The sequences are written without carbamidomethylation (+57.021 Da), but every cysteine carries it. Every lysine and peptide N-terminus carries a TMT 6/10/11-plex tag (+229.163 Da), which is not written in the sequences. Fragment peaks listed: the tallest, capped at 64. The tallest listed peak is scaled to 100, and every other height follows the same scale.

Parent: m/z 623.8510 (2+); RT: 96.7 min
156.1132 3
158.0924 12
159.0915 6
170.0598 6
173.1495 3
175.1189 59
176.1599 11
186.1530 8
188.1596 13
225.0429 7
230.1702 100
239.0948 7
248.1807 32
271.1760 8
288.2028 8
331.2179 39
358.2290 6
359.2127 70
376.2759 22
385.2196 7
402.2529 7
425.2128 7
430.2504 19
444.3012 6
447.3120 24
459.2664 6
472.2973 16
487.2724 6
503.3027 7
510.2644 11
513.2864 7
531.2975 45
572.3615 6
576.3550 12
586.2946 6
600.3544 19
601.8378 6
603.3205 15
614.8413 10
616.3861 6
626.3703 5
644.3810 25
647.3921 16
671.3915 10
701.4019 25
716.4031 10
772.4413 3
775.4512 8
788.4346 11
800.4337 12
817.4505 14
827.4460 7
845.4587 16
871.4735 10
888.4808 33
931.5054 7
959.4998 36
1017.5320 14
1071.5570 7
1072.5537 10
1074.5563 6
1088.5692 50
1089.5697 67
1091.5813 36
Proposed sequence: EATLGSGNLR (secure, 99%)
Explained intensity: 55% | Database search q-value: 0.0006 | Cleavage: one end was not made by the enzyme | Order not shown by the fragments: none
Fragment ions: 230.1702 is intact tag; 359.2127 is b1; 175.1189 is y1; 531.2975 is b3; 331.2179 is a1; 959.4998 is b8; 888.4808 is y9; 701.4019 is b5; 644.3810 is b4; 430.2504 is b2; 845.4587 is b7; 603.3205 is y6; 817.4505 is y8; 158.0924 is y1-NH3; 788.4346 is b6; 614.8413 is p-H2O(2+); 716.4031 is y7; 288.2028 is y2; 271.1760 is y2-NH3; 385.2196 is y3-NH3; 513.2864 is b3-H2O; 931.5054 is a8; 503.3027 is a3; 827.4460 is b7-H2O; 616.3861 is a4; 586.2946 is y6-NH3; 459.2664 is y4; 626.3703 is b4-H2O

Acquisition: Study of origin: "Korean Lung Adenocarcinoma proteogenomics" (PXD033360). The sample was obtained from Homo sapiens. The protease used was trypsin. MS/MS on Q Exactive, fragmentation by HCD.